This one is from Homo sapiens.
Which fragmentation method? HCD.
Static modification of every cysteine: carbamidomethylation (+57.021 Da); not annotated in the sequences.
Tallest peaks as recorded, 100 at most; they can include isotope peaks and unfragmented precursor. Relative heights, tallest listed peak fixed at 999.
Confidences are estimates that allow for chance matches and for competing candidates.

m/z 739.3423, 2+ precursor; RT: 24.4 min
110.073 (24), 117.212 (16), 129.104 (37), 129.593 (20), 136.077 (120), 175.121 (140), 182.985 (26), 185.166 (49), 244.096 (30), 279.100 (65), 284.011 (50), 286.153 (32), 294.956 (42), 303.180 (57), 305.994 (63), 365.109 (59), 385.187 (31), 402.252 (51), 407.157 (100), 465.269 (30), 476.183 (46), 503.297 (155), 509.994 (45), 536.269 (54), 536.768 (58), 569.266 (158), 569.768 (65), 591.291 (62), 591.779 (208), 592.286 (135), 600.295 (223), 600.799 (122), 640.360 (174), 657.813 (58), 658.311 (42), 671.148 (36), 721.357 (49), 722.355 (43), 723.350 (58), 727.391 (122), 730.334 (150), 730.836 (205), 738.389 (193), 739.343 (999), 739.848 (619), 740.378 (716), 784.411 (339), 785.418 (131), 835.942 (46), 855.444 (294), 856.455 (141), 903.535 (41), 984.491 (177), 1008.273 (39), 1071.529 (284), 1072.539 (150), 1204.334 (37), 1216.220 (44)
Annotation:
110.07,imm(H)
136.08,imm(Y)
175.12,y1
244.10,internal-N(+0.98)Q
279.10,b2
286.15,y2-NH3
303.18,y2
402.25,y3
407.16,b3
476.18,b4-H2O
503.30,y4
536.27,y10 2+
536.77,y10 2+ M+1
591.29,y11-H2O 2+
591.78,y11-NH3 2+
592.29,y11-NH3 2+ M+1
600.30,y11 2+
600.80,y11 2+ M+1
640.36,y5
657.81,y12 2+
658.31,y12 2+ M+1
727.39,y6
730.33,precursor-H2O 2+
730.84,precursor-NH3 2+
739.34,precursor 2+
739.85,precursor 2+ M+1
784.41,y7
785.42,y7 M+1
855.44,y8
984.49,y9
1071.53,y10
1072.54,y10 M+1
Assignment: YN(+0.98)QSEAGSHTVQR (confident)
Modified residues: deamidation on N2
Molecular formula: C60H92N20O24
Monoisotopic mass: 1476.6593 Da
Error: +7.2 ppm
Explained intensity: 72%
Measured neutral mass: 1476.670 Da
Residues the ladder does not order: none